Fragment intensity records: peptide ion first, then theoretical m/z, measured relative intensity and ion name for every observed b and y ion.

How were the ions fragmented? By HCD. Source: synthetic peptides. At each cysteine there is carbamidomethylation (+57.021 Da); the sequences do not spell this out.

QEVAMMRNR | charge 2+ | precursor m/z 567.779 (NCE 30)
m/z 175.119, int 52, id y1
m/z 258.108, int 36, id b2
m/z 289.162, int 11, id y2
m/z 357.177, int 8, id b3
m/z 439.228, int 100, id y7(2+)
m/z 503.750, int 18, id y8(2+)
m/z 576.303, int 5, id y4
m/z 707.344, int 10, id y5
m/z 778.381, int 19, id y6
m/z 846.396, int 5, id b7
m/z 877.449, int 17, id y7
m/z 960.439, int 22, id b8
m/z 1006.492, int 10, id y8

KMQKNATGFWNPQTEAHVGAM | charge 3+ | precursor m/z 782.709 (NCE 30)
m/z 150.058, int 14, id y1
m/z 221.095, int 8, id y2
m/z 260.143, int 9, id b2
m/z 377.185, int 12, id y4
m/z 388.201, int 13, id b3
m/z 503.761, int 10, id b9(2+)
m/z 514.244, int 28, id y5
m/z 516.296, int 6, id b4
m/z 520.745, int 77, id y10(2+)
m/z 577.767, int 5, id y11(2+)
m/z 585.281, int 19, id y6
m/z 596.800, int 15, id b10(2+)
m/z 630.339, int 5, id b5
m/z 653.822, int 44, id b11(2+)
m/z 701.376, int 6, id b6
m/z 714.324, int 13, id y7
m/z 802.424, int 5, id b7
m/z 815.372, int 37, id y8
m/z 859.445, int 10, id b8
m/z 943.430, int 10, id y9
m/z 1006.514, int 32, id b9
m/z 1040.483, int 100, id y10
m/z 1154.526, int 10, id y11
m/z 1192.593, int 10, id b10
m/z 1306.636, int 19, id b11

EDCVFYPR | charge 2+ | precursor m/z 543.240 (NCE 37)
m/z 175.119, int 20, id y1
m/z 245.077, int 4, id b2
m/z 272.172, int 40, id y2
m/z 405.107, int 9, id b3
m/z 435.235, int 32, id y3
m/z 582.303, int 100, id y4
m/z 681.372, int 33, id y5
m/z 841.403, int 16, id y6
m/z 956.429, int 3, id y7

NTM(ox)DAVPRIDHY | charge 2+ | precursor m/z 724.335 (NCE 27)
m/z 182.081, int 4, id y1
m/z 216.098, int 14, id b2
m/z 319.140, int 20, id y2
m/z 363.133, int 6, id b3
m/z 434.167, int 5, id y3
m/z 478.160, int 12, id b4
m/z 485.759, int 4, id y8(2+)
m/z 547.251, int 2, id y4
m/z 549.197, int 19, id b5
m/z 616.790, int 28, id y10(2+)
m/z 633.798, int 29, id b11(2+)
m/z 648.266, int 14, id b6
m/z 667.314, int 23, id y11(2+)
m/z 703.352, int 4, id y5
m/z 800.405, int 100, id y6
m/z 899.473, int 22, id y7
m/z 901.420, int 3, id b8
m/z 970.510, int 24, id y8
m/z 1014.504, int 3, id b9
m/z 1085.537, int 28, id y9
m/z 1129.531, int 17, id b10
m/z 1232.573, int 12, id y10
m/z 1266.590, int 2, id b11

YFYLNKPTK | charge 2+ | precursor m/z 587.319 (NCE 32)
m/z 147.113, int 8, id y1
m/z 248.160, int 7, id y2
m/z 294.179, int 1, id y5(2+)
m/z 311.139, int 75, id b2
m/z 345.213, int 48, id y3
m/z 350.721, int 3, id y6(2+)
m/z 432.253, int 32, id y7(2+)
m/z 473.308, int 14, id y4
m/z 474.202, int 14, id b3
m/z 505.787, int 27, id y8(2+)
m/z 587.351, int 47, id y5
m/z 700.435, int 47, id y6
m/z 829.424, int 1, id b6
m/z 863.499, int 100, id y7
m/z 926.477, int 1, id b7
m/z 1010.567, int 17, id y8
m/z 1027.525, int 1, id b8

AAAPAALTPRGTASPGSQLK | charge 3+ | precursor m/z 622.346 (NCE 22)
m/z 143.081, int 7, id b2
m/z 214.119, int 9, id b3
m/z 311.171, int 2, id b4
m/z 315.184, int 1, id y6(2+)
m/z 358.701, int 1, id y7(2+)
m/z 382.208, int 2, id b5
m/z 394.219, int 1, id y8(2+)
m/z 453.246, int 2, id b6
m/z 539.804, int 1, id b12(2+)
m/z 551.304, int 100, id y11(2+)
m/z 566.330, int 1, id b7
m/z 575.322, int 33, id b13(2+)
m/z 599.831, int 3, id y12(2+)
m/z 629.362, int 1, id y6
m/z 650.354, int 6, id y13(2+)
m/z 667.365, int 1, id b15(2+)
m/z 667.377, int 1, id b8
m/z 706.896, int 7, id y14(2+)
m/z 716.394, int 1, id y7
m/z 742.415, int 7, id y15(2+)
m/z 777.934, int 6, id y16(2+)
m/z 787.431, int 1, id y8
m/z 826.460, int 36, id y17(2+)
m/z 861.979, int 6, id y18(2+)
m/z 897.497, int 1, id y19(2+)